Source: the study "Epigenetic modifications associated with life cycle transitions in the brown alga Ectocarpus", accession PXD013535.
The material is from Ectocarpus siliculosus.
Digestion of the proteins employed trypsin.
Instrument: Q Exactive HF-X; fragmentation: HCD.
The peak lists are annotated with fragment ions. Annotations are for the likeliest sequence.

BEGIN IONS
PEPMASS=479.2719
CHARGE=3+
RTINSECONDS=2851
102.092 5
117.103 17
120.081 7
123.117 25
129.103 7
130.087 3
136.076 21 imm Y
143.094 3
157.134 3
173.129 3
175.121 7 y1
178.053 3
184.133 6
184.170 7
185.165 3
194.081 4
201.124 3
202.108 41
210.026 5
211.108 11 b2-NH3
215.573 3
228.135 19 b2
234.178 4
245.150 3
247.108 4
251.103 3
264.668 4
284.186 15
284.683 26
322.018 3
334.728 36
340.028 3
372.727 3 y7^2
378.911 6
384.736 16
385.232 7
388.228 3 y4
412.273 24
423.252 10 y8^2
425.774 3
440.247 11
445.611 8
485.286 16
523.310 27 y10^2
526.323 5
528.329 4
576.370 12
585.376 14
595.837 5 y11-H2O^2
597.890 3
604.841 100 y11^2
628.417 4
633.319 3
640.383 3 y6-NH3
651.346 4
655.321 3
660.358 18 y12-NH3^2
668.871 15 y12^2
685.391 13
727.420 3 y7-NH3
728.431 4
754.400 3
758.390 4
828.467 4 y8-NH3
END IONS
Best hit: VQYSLTSIRGVGR (secure)
PTMs: none; Monoisotopic mass: 1434.7943 Da; Matched intensity: 38%; Taxon: Ectocarpus siliculosus; Precursor neutral mass: 1434.794 Da; Order not shown by the fragments: S4-L5, S7-R9, G10-G12